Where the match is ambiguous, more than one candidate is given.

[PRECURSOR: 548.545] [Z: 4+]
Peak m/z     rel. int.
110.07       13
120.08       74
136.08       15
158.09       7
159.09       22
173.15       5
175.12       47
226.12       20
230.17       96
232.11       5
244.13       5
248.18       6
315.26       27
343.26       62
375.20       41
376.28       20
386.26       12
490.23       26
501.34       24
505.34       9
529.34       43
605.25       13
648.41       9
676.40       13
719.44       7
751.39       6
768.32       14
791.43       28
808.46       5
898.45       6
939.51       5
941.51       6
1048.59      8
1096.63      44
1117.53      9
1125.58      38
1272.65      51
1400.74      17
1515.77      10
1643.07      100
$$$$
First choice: IWFDK[+229.1629]FK[+229.1629]YDDAER [99%]
Calculated monoisotopic mass: 2190.1515 Da
From protein: Elongation factor 1-delta (EEF1D, P29692)
Protein's organism: Homo sapiens
Measured neutral mass: 2190.151 Da
Labelled peaks:
  175.12 y1
  375.20 y3
  490.23 y4
  605.25 y5
  768.32 y6
  1125.58 y7
  1272.65 y8
  158.09 y1-NH3
  1048.59 b6-H2O
  751.39 int K[+229.1629]YDD
  120.08 imm(F)
  136.08 imm(Y)
  159.09 imm(W)
  230.17 whole tag

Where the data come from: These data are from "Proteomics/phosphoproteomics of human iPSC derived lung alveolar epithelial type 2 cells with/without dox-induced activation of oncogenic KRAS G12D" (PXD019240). The biological source of the sample is Homo sapiens. Sample details: strain: iPSC line with NKX2-1 GFP and SFTPC tdTomato reporters; material: iPSC-derived alveolar epithelial type 2 cells; genotype: doxycycline-inducible KRAS G12D in AAVS1; extract: whole proteome; tmt mix: doxycycline vs vehicle. Digestion was done with trypsin. Spectra from Q Exactive HF-X. Charge deconvolution was applied to those fragments whose charge was readable.